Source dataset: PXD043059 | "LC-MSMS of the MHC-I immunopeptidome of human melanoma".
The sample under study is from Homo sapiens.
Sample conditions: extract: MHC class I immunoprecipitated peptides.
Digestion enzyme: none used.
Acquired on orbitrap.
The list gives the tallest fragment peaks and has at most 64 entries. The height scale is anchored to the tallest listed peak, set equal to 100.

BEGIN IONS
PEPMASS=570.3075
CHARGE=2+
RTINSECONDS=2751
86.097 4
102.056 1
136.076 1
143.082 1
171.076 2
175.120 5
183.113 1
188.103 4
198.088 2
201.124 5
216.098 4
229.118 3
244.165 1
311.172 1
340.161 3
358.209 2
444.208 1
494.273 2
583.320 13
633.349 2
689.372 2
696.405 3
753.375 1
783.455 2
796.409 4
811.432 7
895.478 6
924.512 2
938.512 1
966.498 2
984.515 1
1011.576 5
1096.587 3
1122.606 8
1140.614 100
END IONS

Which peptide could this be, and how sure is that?
1) NTIDIPQNPK, probability 0.99

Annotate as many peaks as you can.
86.10 is immonium L/I, 188.10 is a(2), 198.09 is b(2)-H2O, 216.10 is b(2), 244.17 is y(2), 311.17 is b(3)-H2O, 340.16 is PQN internal, 358.21 is y(3), 444.21 is b(4), 583.32 is y(5), 696.41 is y(6), 811.43 is y(7), 924.51 is y(8)

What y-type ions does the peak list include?
y2, y3, y5, y6, y7 and y8.

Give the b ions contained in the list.
b2 and b4.

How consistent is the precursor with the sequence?
A theoretical m/z of 570.3064 puts the error at +1.9 ppm.

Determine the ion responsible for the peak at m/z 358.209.
m/z 358.209: y(3), the last 3 residues (NPK), charge 1+.